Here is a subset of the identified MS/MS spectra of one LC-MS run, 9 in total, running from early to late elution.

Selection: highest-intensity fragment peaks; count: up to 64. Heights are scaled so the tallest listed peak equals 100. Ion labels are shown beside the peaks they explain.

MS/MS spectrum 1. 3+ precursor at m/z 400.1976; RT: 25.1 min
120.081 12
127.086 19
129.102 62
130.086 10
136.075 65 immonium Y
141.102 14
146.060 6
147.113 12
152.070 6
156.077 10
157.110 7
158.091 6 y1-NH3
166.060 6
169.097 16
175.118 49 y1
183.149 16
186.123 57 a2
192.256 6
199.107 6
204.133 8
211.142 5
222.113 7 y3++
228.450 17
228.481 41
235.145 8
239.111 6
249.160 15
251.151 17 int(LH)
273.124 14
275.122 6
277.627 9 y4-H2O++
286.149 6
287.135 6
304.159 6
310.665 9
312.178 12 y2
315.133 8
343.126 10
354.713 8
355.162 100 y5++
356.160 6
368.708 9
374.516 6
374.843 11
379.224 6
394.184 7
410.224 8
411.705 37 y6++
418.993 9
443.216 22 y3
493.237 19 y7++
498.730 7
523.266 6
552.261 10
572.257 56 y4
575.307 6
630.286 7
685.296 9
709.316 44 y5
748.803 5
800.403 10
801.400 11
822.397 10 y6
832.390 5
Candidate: NVYLHEMHR
ID confidence: 99%

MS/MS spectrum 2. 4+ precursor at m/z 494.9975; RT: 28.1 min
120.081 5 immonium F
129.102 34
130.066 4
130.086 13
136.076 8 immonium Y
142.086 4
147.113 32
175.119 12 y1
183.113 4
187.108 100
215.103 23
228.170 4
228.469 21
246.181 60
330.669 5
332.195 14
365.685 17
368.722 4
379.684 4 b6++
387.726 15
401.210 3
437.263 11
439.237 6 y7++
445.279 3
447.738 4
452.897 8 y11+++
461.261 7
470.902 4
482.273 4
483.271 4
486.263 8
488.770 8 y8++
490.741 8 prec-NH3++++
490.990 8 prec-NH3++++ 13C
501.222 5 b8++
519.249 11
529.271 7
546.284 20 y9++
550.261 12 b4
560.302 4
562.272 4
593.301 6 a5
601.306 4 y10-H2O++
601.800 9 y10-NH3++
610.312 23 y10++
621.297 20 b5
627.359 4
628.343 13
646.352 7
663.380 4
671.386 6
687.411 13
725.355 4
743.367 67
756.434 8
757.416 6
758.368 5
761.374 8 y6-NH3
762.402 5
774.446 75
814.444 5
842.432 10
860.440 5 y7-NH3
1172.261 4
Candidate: YRTEAHQDVVGRFNER
ID confidence: 90%

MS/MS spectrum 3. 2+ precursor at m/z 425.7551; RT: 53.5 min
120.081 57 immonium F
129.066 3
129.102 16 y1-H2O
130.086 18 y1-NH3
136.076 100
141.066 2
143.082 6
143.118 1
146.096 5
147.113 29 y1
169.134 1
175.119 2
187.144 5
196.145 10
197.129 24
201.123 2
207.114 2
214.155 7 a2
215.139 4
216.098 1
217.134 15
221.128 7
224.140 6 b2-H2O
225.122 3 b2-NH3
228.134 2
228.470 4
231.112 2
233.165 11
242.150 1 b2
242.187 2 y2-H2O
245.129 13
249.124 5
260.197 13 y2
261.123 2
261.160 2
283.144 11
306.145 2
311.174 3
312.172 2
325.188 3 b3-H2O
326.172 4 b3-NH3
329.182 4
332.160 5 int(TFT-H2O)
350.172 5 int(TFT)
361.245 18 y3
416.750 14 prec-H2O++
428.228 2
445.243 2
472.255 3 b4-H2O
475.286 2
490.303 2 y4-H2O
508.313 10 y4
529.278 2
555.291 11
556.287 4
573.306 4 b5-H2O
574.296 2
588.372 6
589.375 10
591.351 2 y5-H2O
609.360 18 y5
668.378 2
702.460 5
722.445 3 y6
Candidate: QLTFTLK
ID confidence: 99%

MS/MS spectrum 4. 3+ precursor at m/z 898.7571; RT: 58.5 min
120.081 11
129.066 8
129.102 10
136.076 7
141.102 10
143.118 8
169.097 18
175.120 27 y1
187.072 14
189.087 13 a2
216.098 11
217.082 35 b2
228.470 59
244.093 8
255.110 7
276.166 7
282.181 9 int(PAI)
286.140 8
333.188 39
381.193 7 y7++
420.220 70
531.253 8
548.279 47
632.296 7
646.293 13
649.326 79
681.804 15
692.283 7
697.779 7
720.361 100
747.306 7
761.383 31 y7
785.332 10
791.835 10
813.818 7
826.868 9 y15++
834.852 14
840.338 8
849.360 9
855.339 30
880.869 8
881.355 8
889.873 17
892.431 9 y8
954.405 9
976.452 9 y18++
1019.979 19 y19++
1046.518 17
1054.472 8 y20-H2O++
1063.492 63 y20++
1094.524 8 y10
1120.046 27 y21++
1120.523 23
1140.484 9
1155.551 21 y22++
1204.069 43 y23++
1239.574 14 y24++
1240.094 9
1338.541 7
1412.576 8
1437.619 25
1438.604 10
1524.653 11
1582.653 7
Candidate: SEAPAISSAIDRGDTETTMPSISSDR
ID confidence: 90%

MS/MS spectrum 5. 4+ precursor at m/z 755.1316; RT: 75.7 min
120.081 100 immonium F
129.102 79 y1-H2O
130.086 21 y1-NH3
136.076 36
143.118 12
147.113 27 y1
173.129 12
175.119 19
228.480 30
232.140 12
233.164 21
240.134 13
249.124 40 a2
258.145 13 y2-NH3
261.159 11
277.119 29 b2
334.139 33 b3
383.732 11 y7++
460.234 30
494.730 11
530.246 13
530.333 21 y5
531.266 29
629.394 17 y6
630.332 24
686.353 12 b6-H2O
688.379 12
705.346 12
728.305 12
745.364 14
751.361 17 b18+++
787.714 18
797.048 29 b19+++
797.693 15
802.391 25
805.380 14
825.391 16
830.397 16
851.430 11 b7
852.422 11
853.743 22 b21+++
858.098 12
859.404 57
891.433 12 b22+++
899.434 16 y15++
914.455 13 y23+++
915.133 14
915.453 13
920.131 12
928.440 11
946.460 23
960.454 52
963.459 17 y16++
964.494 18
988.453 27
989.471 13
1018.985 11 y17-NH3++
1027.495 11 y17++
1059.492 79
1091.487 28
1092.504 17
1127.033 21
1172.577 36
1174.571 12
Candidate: FEGLKEFLQQTDDRFHEMHVALAQK
ID confidence: 99%

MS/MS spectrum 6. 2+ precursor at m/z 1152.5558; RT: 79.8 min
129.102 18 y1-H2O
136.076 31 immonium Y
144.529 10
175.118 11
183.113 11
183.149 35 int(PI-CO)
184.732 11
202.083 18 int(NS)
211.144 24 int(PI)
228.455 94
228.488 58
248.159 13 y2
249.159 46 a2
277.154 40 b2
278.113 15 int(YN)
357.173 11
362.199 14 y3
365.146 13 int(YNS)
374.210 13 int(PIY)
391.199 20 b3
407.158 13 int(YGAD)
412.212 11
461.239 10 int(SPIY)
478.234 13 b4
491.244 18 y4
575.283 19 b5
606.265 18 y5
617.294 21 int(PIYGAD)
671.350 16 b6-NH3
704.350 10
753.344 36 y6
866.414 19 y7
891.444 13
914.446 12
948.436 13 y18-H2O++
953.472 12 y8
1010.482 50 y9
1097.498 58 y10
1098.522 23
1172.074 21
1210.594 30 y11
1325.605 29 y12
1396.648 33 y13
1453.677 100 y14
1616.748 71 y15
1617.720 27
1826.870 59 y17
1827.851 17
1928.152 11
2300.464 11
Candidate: IYNSPIYGADISGSLFDENTK
ID confidence: 99%

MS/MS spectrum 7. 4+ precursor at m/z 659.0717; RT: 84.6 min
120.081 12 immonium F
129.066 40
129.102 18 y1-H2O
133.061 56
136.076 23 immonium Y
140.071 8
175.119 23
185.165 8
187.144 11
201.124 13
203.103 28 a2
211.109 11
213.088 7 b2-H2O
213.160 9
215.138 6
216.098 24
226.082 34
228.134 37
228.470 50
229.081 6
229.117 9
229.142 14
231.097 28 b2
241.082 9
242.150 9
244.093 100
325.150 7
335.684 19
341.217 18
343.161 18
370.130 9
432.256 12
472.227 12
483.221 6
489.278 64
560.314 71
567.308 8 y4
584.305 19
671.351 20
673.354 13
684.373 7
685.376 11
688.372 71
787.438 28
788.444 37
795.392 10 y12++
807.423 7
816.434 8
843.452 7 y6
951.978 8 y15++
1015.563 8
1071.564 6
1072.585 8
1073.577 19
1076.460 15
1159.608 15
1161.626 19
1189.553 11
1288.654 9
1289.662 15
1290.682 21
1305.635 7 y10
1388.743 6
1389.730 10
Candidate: TEEEEISLIHFFGEEYLEYKK
ID confidence: 90%

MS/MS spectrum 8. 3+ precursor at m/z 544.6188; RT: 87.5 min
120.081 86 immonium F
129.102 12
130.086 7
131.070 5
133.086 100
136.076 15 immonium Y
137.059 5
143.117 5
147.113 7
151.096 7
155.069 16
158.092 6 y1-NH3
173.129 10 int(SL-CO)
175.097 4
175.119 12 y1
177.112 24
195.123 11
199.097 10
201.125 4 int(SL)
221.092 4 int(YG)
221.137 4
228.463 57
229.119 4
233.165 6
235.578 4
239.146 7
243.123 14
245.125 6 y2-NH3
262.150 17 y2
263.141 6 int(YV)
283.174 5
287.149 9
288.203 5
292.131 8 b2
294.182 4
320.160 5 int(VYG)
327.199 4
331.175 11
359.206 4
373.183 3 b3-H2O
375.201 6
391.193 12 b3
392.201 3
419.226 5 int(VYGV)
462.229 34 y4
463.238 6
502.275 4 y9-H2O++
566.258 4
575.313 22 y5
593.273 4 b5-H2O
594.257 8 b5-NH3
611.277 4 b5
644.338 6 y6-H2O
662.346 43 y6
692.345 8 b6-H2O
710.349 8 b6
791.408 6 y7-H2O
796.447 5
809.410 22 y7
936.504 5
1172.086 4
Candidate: QYVYGVLFSLAESR
ID confidence: 99%

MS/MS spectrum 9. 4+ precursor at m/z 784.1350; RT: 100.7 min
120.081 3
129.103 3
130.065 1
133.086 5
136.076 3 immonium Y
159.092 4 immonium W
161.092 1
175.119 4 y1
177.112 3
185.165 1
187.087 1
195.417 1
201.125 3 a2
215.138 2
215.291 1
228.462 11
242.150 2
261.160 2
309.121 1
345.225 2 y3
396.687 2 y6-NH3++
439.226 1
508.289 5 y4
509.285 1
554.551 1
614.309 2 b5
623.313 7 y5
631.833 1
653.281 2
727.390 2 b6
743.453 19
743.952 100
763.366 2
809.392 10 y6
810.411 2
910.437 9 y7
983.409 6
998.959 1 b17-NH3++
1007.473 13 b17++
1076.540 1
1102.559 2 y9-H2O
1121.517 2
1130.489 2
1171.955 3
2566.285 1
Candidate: DLQKEIYDDLQALHTDDPLTWDYVAR
ID confidence: 90%

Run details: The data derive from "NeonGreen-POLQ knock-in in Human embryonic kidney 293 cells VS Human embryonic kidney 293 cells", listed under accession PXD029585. Taxon: Homo sapiens. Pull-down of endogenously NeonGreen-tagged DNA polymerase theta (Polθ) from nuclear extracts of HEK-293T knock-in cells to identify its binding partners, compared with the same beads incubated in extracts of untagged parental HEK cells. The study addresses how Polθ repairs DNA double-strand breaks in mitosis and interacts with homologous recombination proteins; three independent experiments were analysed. Sample conditions: strain: HEK-293T; material: nuclear extract; extract: mNeonGreen-Trap immunoprecipitation. Cleaved with trypsin. Setup: Orbitrap Exploris 480, HCD.